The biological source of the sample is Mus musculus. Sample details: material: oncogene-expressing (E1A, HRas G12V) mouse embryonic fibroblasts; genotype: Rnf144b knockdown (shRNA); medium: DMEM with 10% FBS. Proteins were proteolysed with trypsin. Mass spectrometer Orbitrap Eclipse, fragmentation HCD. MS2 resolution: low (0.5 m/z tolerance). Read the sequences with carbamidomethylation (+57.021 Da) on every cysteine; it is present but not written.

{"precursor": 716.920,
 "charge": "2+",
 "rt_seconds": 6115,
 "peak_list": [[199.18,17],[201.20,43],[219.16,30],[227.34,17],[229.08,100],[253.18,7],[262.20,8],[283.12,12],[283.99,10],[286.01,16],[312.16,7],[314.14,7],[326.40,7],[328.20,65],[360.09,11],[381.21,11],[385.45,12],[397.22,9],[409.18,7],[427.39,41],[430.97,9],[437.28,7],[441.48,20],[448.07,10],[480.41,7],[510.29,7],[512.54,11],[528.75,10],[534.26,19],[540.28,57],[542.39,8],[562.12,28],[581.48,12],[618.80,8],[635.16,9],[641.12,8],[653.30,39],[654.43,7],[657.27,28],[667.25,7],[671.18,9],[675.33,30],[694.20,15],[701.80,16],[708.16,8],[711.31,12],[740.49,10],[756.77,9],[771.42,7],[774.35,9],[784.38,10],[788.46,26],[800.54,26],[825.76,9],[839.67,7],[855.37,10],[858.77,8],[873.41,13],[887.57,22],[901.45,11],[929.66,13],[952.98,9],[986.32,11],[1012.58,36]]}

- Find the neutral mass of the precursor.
  1431.825 Da; that is (m/z − 1.00728) times 2.

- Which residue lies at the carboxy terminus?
  Serine, i.e. S.

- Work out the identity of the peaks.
  201.20 [a_2]; 219.16 [y_2]; 229.08 [b_2]; 314.14 [y_3-H2O]; 328.20 [b_3]; 409.18 [b_4-H2O]; 427.39 [b_4]; 540.28 [b_5]; 653.30 [b_6]; 654.43 [b_6 13C]; 708.16 [precursor-H2O 2+]; 800.54 [b_7]; 929.66 [b_8]; 1012.58 [b_9-H2O]

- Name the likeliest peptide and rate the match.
  DLVVLLFETALLS
Confidence: high
Other possibilities: none found